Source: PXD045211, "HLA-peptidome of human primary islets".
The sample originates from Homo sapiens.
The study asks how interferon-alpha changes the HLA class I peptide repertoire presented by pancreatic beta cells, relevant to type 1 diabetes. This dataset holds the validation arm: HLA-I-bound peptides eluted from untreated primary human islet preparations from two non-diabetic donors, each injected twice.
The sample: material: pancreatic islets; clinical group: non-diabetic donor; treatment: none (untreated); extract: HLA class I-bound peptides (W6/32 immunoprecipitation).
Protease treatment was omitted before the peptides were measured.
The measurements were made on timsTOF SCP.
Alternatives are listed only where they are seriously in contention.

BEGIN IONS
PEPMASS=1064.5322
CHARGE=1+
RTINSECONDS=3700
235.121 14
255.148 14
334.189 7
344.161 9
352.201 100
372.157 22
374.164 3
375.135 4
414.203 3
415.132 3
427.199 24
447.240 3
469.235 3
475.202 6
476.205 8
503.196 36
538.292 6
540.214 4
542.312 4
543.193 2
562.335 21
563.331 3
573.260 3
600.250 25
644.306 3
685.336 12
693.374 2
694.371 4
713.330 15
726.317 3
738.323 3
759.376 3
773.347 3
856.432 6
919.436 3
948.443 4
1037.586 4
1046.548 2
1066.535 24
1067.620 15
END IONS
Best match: [Gln->pyro-Glu]-QPYMPIPHV [confident, 99%]
Modified residues: cyclisation to pyroglutamate on the N-terminus
Molecular formula: C51H73N11O12S
Calculated mass: 1063.5161 Da
Error: +8.3 ppm
Share of listed intensity explained: 68%
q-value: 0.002
Taxon: Homo sapiens
Neutral mass: 1063.525 Da
Order not fixed by the main ion series: Q1-P2, H8-V9
Fragment ions: 235.121 -> int PH, 255.148 -> y2, 334.189 -> y3-H2O, 344.161 -> a3, 352.201 -> y3, 372.157 -> b3, 475.202 -> a4, 503.196 -> b4, 562.335 -> y5, 563.331 -> y5 13C, 600.250 -> b5, 685.336 -> a6, 693.374 -> y6, 713.330 -> b6, 856.432 -> y7